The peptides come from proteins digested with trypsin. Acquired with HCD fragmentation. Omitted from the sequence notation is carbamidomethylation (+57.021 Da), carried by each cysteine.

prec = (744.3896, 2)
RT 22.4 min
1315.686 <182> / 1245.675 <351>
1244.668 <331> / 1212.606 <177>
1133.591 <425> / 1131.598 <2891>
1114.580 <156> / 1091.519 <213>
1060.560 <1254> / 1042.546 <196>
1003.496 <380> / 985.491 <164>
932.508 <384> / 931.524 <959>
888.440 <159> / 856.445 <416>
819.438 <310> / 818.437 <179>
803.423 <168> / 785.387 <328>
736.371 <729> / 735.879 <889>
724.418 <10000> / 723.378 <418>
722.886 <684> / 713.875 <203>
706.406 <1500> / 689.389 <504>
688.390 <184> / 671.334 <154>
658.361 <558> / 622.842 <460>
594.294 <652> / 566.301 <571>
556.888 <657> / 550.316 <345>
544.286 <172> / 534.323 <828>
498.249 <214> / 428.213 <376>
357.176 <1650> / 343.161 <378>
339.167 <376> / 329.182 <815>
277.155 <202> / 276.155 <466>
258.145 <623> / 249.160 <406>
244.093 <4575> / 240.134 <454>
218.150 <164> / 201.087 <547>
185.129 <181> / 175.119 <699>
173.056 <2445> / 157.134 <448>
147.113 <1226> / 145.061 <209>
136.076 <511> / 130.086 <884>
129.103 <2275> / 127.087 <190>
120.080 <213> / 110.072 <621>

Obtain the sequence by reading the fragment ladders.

The precursor is at m/z 744.3896, its charge is 2+, and its neutral mass is 1486.765 Da.

y ladder from the C-terminus, baseline water + proton = 19.018:
y1 147.113: +128.095 = K
y2 276.155: +129.042 = E
y(n) 689.389: +413.234 = a gap, not read here
y(n) 818.437: +129.048 = E
y(n) 931.524: +113.087 = L/I
y(n) 1060.560: +129.036 = E
y(n) 1131.598: +71.038 = A
y(n) 1244.668: +113.070 = L/I
MH+ exceeds the last y ion by 243.10, corresponding to maybe D + K, or D + Q, or E + N, or G + W; order not shown

b fragments, read from the N-terminus, starting with one proton (1.007):
b(n) 173.056: +172.049 = maybe D + G; order not shown
b(n) 244.093: +71.037 = A
b(n) 357.176: +113.083 = L/I
b(n) 428.213: +71.037 = A
b(n) 1212.606: +784.393 = a gap, not read here
MH+ less water exceeds the last b ion by 257.16, corresponding to maybe E + K, or R + T; order not shown

From these steps alone: <172.049>ALAELE<413.234>EK. Each L may be isoleucine.

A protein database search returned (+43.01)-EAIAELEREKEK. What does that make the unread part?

(+43.01)-E accounts for the 172.049 gap (calc. 172.048).
REK accounts for the 413.234 gap (calc. 413.239).
The peptide's calculated mass is 1486.763 Da.

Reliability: 99%
Peak identities:
244.09 b2+
1131.60 y9+
173.06 b1+
129.10 y1-H2O+
357.18 b3+
1060.56 y8+
147.11 y1+
931.52 y7+
735.88 parent-NH3++
130.09 y1-NH3+
329.18 a3+
258.15 y2-H2O+
566.30 y9++
658.36 y11++
201.09 int(AE)
689.39 y5+
276.16 y2+
622.84 y10++
157.13 int(AI-CO)
339.17 b3-H2O+
428.21 b4+
1245.68 y10+ iso1
1244.67 y10+
145.06 a1+
1042.55 y8-H2O+
185.13 int(AI)
818.44 y6+
1212.61 b10+
1114.58 y9-NH3+
671.33 b11++